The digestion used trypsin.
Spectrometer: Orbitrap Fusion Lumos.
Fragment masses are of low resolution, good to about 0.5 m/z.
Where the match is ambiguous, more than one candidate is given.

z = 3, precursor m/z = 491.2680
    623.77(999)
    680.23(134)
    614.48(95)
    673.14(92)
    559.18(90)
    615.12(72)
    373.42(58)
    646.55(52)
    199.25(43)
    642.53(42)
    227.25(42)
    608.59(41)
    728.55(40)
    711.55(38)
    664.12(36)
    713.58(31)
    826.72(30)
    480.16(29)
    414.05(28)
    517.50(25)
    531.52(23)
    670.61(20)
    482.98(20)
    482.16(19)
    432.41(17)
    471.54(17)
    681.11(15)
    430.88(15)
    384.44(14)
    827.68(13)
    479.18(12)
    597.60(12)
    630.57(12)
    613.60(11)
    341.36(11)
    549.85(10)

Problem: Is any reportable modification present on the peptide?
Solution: Negative.

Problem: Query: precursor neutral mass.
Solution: 1470.782 Da, from (m/z − 1.00728) × 3.

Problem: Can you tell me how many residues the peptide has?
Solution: Residues: 13.

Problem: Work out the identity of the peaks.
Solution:
199.25  a2
227.25  b2
531.52  y5
559.18  y10^2
614.48  y11-H2O^2
623.77  y11^2
680.23  y12^2

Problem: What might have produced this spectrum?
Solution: LLEEGYHVVGTVR - secure